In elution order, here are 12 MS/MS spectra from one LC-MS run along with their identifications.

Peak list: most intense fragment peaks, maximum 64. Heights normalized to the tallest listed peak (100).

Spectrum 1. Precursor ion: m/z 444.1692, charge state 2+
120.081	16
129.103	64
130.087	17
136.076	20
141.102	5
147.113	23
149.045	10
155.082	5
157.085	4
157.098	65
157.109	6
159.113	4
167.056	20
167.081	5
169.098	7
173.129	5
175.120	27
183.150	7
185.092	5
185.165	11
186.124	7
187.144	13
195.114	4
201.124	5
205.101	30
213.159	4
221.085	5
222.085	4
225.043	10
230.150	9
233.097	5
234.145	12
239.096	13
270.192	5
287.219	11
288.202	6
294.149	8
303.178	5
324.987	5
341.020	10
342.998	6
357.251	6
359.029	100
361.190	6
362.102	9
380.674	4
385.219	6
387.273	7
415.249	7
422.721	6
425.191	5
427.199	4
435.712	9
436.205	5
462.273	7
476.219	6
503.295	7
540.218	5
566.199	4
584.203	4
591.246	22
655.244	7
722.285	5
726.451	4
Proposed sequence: TMDDMM[+15.9949]K (high, 85%) / TMDDM[+15.9949]MK (very low, 5%)
Localization is not certain.
Molecular formula: C33H58N8O14S3 | Precursor mass error: +0.4 ppm | Explained intensity: 28%
Peak identities, taking the likeliest candidate: y1-H2O = 129.103; y1-NH3 = 130.087; y1 = 147.113; a2 = 205.101; y2-CH4SO = 230.150; b2 = 233.097; y2 = 294.149; y3-CH4SO = 361.190; y3 = 425.191; y4-CH4SO = 476.219; y4 = 540.218; y5-CH4SO = 591.246; y5 = 655.244; y6-CH4SO = 722.285

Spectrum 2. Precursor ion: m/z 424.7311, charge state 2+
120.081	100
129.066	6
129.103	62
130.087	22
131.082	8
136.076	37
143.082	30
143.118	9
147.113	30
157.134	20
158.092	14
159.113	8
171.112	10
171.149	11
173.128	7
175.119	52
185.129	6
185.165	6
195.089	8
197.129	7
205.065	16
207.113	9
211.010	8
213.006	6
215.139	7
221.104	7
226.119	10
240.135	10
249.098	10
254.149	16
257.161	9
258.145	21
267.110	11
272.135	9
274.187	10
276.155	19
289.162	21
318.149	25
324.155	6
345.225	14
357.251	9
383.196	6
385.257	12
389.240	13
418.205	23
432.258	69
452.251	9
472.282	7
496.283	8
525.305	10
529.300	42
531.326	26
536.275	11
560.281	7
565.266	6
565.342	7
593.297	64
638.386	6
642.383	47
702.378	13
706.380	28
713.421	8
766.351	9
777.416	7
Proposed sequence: AALGM[+15.9949]IEK (very high, 99%)
Molecular formula: C36H65N9O12S | Precursor mass error: +0.4 ppm | Explained intensity: 38%
Peak identities: y1-H2O = 129.103; y1-NH3 = 130.087; b2 = 143.082; y1 = 147.113; y2-H2O = 258.145; y2 = 276.155; internal-LGM[+15.9949] = 318.149; y3 = 389.240; y5-CH4SO = 529.300; y4 = 536.275; y5 = 593.297; y6-CH4SO = 642.383; y6 = 706.380; y7-CH4SO = 713.421; y7 = 777.416

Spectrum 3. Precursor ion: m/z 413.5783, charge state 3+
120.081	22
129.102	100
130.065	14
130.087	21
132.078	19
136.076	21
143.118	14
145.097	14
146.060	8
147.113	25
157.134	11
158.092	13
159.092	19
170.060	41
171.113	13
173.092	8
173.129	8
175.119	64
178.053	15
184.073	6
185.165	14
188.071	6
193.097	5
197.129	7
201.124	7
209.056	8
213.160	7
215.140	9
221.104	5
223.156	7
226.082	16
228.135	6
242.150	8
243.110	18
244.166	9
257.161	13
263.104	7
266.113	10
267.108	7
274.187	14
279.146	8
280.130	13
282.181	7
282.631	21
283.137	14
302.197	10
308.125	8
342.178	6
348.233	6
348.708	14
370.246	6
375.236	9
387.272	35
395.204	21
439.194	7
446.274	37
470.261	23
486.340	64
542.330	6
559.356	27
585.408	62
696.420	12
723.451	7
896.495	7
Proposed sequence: LKTAEHIASLR (very high, 98%)
Molecular formula: C54H95N17O16 | Precursor mass error: -1.0 ppm | Explained intensity: 18%
Peak identities: y1-NH3 = 158.092; y1 = 175.119; y6²⁺ = 348.708; y3 = 375.236; y4 = 446.274; y5-NH3 = 542.330; y5 = 559.356; y6 = 696.420; y8 = 896.495

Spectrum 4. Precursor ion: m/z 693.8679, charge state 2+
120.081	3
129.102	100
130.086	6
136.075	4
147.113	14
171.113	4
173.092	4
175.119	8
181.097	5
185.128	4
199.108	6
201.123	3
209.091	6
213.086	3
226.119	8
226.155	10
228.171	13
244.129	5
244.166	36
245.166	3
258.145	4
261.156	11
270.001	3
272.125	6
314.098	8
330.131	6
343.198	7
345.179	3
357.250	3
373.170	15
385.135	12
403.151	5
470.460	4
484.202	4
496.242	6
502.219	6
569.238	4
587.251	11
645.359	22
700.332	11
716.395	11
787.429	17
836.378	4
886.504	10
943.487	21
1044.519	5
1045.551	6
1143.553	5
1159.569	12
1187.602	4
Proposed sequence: VKDTPTVC[+57.0215]EIPK (very high, 99%)
Molecular formula: C60H103N15O20S | Precursor mass error: -0.9 ppm | Explained intensity: 50%
Peak identities: y1-H2O = 129.102; y1-NH3 = 130.086; y1 = 147.113; y2-H2O = 226.155; b2 = 228.171; y2 = 244.166; b3 = 343.198; internal-KDT = 345.179; y3 = 357.250; internal-PTVC[+57.0215]E = 587.251; internal-PTVC[+57.0215]EI = 700.332; y8 = 943.487; y10 = 1159.569

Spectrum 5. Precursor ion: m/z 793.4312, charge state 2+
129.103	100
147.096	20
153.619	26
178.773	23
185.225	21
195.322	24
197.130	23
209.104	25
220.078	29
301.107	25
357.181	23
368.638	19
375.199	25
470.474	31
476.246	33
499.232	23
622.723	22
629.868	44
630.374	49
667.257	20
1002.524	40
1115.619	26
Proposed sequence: KVNEILANVETGGNK (high, 90%)
Molecular formula: C67H116N20O24 | Precursor mass error: +0.4 ppm | Explained intensity: 33%
Peak identities: y1-H2O = 129.103; y4 = 375.199; y5 = 476.246; y10 = 1002.524; y11 = 1115.619

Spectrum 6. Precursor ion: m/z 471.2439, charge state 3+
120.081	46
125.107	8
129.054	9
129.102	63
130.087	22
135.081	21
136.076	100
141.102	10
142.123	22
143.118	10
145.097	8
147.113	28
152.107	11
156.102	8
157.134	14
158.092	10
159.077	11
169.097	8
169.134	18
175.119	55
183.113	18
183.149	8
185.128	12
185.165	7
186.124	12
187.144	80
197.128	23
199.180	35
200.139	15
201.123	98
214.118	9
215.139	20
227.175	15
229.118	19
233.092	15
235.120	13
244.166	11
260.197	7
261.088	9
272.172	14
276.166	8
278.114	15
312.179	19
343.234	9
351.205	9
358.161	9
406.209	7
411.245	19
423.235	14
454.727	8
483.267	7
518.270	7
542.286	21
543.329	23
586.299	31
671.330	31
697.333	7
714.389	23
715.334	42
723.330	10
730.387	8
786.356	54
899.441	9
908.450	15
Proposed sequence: YNLLGKENEGFK (high, 90%)
Molecular formula: C64H98N16O20 | Precursor mass error: -3.2 ppm | Explained intensity: 24%
Peak identities: imm(F) = 120.081; y1-H2O = 129.102; y1-NH3 = 130.087; imm(Y) = 136.076; y1 = 147.113; b2-NH3 = 261.088; b2 = 278.114; y3 = 351.205; y8²⁺ = 454.727; y6 = 723.330; y8 = 908.450

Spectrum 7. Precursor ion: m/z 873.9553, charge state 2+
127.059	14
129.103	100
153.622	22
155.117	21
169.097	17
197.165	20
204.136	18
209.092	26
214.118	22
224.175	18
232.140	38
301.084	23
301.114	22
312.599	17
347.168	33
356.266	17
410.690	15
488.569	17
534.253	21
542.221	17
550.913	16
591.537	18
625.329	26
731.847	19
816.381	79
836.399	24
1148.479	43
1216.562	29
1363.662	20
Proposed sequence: KIAAFGLTEPNAGSDAGK (high, 90%)
Molecular formula: C76H123N21O26 | Precursor mass error: +0.7 ppm | Explained intensity: 39%
Peak identities: y1-H2O = 129.103; y2 = 204.136; b2-H2O = 224.175; y6 = 534.253; internal-PNAGSD = 542.221; y9 = 816.381; y13 = 1216.562; y14 = 1363.662

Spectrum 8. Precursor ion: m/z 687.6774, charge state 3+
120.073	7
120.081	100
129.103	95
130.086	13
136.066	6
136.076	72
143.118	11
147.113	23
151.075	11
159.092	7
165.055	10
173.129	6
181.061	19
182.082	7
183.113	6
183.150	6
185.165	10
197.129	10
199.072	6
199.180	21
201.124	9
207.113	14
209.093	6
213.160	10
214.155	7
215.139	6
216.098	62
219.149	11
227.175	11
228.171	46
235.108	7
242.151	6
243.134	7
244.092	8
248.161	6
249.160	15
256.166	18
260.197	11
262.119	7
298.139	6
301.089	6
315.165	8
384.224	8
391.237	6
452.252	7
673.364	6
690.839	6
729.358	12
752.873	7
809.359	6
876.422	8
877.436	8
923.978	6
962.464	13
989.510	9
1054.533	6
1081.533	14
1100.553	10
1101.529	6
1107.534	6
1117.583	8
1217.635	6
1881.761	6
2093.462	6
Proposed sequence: SQVLEGEDLKNDVQDMIK (high, 90%)
Molecular formula: C86H145N23O33S | Precursor mass error: +0.4 ppm | Explained intensity: 28%
Peak identities: y1-H2O = 129.103; y1-NH3 = 130.086; y1 = 147.113; b2-NH3 = 199.072; b2 = 216.098; y2 = 260.197; b3-NH3 = 298.139; b3 = 315.165; y3 = 391.237; y13²⁺ = 752.873; y8 = 962.464

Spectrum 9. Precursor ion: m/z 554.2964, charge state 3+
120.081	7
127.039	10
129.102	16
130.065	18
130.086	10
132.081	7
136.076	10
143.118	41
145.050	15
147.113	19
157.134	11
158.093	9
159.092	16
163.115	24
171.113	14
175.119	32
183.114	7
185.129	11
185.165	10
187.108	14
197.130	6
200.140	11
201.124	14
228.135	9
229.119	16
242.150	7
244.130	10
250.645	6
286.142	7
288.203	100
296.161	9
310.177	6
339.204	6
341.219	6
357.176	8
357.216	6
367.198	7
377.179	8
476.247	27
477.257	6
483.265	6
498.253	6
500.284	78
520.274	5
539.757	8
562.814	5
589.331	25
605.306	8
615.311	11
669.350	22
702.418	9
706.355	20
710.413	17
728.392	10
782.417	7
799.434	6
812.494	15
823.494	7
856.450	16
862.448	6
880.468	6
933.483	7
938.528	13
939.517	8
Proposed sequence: KDIYWVGALDPDLR (very high, 99%)
Molecular formula: C77H117N19O22 | Precursor mass error: +3.2 ppm | Explained intensity: 48%
Peak identities: imm(Y) = 136.076; internal-AL-CO = 157.134; y1-NH3 = 158.093; imm(W) = 159.092; y1 = 175.119; internal-AL = 185.129; internal-DI-CO = 201.124; internal-VGA = 228.135; internal-DI = 229.119; internal-GAL = 242.150; b2 = 244.130; y4²⁺ = 250.645; y2 = 288.203; b3-H2O = 339.204; internal-VGAL = 341.219; internal-GALD = 357.176; b3 = 357.216; y4 = 500.284; b4 = 520.274; y5 = 615.311; b5 = 706.355; y6 = 728.392; y7 = 799.434; y8 = 856.450; b7 = 862.448; b8 = 933.483

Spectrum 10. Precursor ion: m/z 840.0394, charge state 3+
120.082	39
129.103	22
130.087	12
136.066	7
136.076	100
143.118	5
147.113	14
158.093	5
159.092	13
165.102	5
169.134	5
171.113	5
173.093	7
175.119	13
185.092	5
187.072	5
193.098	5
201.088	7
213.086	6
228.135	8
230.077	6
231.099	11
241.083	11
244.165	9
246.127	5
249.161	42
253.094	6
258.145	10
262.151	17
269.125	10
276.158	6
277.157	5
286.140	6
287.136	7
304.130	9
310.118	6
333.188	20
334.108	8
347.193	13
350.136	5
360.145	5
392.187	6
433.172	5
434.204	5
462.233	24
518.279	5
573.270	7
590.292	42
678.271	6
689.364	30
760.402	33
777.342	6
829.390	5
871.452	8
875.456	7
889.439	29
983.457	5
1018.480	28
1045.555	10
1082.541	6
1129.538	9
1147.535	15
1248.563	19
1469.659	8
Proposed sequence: ATNFDEVC[+57.0215]LGYTEEEAVQEASR (very high, 99%)
Molecular formula: C105H160N28O42S | Precursor mass error: -0.1 ppm | Explained intensity: 61%
Peak identities: imm(F) = 120.082; imm(Y) = 136.076; internal-LG-CO = 143.118; y1-NH3 = 158.093; internal-LG = 171.113; b2 = 173.093; y1 = 175.119; internal-EA = 201.088; internal-TE-H2O = 213.086; internal-VQ = 228.135; internal-TE = 231.099; y2 = 262.151; b3-H2O = 269.125; b3 = 287.136; y3 = 333.188; b4 = 434.204; y4 = 462.233; y5-NH3 = 573.270; y5 = 590.292; b6 = 678.271; y6 = 689.364; y7 = 760.402; b7 = 777.342; y8 = 889.439; y9 = 1018.480; y10 = 1147.535; y11 = 1248.563

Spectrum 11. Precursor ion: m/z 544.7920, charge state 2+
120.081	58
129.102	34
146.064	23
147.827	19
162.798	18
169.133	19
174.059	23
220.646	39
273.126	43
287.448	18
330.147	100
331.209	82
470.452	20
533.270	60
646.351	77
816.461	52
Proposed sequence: [+42.0106]-MVGLLSDVGR (very high, 99%)
Molecular formula: C46H81N13O15S | Precursor mass error: -0.1 ppm | Explained intensity: 67%
Peak identities: a1 = 146.064; b1 = 174.059; b2 = 273.126; b3 = 330.147; y3 = 331.209; y5 = 533.270; y6 = 646.351; y8 = 816.461

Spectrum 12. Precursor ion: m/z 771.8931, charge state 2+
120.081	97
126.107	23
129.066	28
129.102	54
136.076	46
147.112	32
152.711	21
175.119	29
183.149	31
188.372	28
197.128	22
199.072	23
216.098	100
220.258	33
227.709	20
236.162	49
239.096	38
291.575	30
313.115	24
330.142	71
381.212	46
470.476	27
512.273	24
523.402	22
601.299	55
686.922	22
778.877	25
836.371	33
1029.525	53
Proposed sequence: TNNLASILDGYFSK (high, 90%)
Molecular formula: C69H107N17O23 | Precursor mass error: -0.6 ppm | Explained intensity: 54%
Peak identities: imm(F) = 120.081; y1-H2O = 129.102; imm(Y) = 136.076; y1 = 147.112; b2-NH3 = 199.072; b2 = 216.098; b3-NH3 = 313.115; b3 = 330.142; y3 = 381.212; b6 = 601.299; y9 = 1029.525

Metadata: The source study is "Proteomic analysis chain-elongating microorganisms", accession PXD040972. A chain-elongating enrichment culture dominated by Clostridium kluyveri was grown in batch bioreactors with ethanol as the only substrate (or with added acetate or butyrate) to test whether the catabolic stoichiometry shifts, for example to direct ethanol-to-hexanoate conversion. Whole-cell shotgun proteomics compared biomass from the inoculum with samples taken at the start of later metabolic phases of the ethanol-only batch, each injected in technical replicate. Cell pellets lysed by bead beating in TEAB/NaDOC/B-PER, TCA precipitation, reduction, alkylation, trypsin digestion, HLB SPE; nanoLC C18 (EASY-nLC 1200) with Q Exactive Plus Orbitrap, DDA top 10, label-free quantification. Proteolysis was carried out with trypsin. The fragments were produced by HCD.